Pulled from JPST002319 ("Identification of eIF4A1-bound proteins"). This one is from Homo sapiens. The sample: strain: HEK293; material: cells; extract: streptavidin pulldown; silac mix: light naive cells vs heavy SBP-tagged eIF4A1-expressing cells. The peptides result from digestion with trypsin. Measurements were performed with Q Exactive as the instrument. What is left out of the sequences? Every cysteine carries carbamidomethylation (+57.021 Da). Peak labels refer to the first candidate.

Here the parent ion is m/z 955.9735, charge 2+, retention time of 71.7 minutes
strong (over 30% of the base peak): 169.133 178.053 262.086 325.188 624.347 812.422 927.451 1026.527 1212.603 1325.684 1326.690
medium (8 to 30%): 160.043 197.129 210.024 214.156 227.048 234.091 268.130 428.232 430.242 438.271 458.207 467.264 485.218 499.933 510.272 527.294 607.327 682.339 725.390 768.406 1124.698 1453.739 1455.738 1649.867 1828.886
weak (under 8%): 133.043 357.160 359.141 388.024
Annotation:
imm(C(cam))	133.04
internal PV-28	169.13
internal PV	197.13
a2	234.09
b2	262.09
internal PVQ	325.19
internal CPV	357.16
b3	359.14
internal QLW	428.23
y4	430.24
internal PVQL	438.27
b4	458.21
internal CPVQ	485.22
y5-17	510.27
y5	527.29
y6-17	607.33
y6	624.35
y7	725.39
y8	812.42
y9	927.45
y10	1026.53
y11	1212.60
y12	1325.68
y12 isotope	1326.69
y13	1453.74
y15	1649.87
Peptide: TCPVQLWVDSTPPPGTR
Confidence: 0.99
Chemical formula: C84H131N23O26S
Theoretical neutral mass: 1909.9356 Da
Bond coverage: 12 of 16
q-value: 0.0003
Protein: Cellular tumor antigen p53 (TP53, P04637)
Residues: 140-156
Protein's organism: Homo sapiens
Neutral mass: 1909.932 Da
Order not shown by the fragments: T1-C2, P14-R17